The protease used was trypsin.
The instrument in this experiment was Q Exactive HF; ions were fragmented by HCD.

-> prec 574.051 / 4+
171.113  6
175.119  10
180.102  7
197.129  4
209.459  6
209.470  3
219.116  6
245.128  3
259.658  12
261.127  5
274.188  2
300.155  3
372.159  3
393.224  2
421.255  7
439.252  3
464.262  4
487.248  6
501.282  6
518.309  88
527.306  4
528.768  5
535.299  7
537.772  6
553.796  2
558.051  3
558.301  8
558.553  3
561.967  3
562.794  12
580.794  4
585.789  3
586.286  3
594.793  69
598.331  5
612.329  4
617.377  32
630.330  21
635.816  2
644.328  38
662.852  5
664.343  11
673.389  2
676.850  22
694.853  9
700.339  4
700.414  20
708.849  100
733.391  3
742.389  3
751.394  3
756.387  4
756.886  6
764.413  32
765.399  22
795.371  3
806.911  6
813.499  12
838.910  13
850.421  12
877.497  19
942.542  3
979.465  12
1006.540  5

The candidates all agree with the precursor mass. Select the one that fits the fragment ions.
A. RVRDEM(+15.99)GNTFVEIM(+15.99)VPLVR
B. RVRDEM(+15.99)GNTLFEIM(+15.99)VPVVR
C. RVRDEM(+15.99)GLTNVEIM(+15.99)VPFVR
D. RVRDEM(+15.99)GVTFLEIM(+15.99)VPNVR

Chosen: C (RVRDEM(+15.99)GLTNVEIM(+15.99)VPFVR).

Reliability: confident, 99%
Marked peaks:
  171.113 internal-GL
  175.119 y1
  197.129 internal-VP
  245.128 internal-PF
  259.658 y4^2
  261.127 internal-IM(+15.99)
  274.188 y2
  421.255 y3
  439.252 y7^2
  487.248 b8^2
  501.282 y4-17
  518.309 y4
  527.306 b4
  528.768 b9-18^2
  537.772 b9^2
  558.051 prec-64^4
  558.301 prec-64^4 isotope
  558.553 prec-64^4 2nd isotope
  585.789 b10-18^2
  586.286 b10-18^2 isotope
  594.793 b10^2
  617.377 y5
  635.816 b11-17^2
  644.328 b11^2
  700.339 b12-17^2
  700.414 y6-64
  708.849 b12^2
  756.387 b13-18^2
  756.886 b13-18^2 isotope
  764.413 y6
  765.399 b13^2
  813.499 y7-64
  838.910 b14^2
  877.497 y7
  942.542 y8-64
  1006.540 y8